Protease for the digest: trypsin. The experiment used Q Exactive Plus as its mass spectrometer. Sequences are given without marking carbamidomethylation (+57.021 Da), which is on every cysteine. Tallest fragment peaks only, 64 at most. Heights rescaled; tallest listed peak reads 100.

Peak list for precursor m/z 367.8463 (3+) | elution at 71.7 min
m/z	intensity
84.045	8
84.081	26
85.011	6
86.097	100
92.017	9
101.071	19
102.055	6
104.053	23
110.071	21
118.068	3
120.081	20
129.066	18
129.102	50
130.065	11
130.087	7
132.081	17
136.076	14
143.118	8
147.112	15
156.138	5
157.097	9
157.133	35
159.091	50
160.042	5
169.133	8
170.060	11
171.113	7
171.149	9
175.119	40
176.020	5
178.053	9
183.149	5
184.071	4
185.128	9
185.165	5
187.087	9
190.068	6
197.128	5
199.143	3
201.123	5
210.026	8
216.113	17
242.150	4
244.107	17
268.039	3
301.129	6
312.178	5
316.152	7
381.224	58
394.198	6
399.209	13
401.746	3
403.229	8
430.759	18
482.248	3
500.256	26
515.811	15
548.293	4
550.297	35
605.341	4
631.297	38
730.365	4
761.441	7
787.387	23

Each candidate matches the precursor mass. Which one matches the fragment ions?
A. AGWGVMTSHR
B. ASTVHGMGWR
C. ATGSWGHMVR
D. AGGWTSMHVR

Pick A, AGWGVMTSHR. Looking at matched b and y ions, we get 10 for A, 1 for B, 1 for C and 3 for D.

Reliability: 0.99
Peak annotations: 175.12: y1 | 312.18: y2 | 399.21: y3 | 500.26: y4 | 631.30: y5 | 316.15: y5(2+) | 730.37: y6 | 787.39: y7 | 394.20: y7(2+) | 129.07: b2 | 482.25: y4-H2O | 101.07: a2 | 301.13: int GWG | 104.05: immonium M | 110.07: immonium H | 159.09: immonium W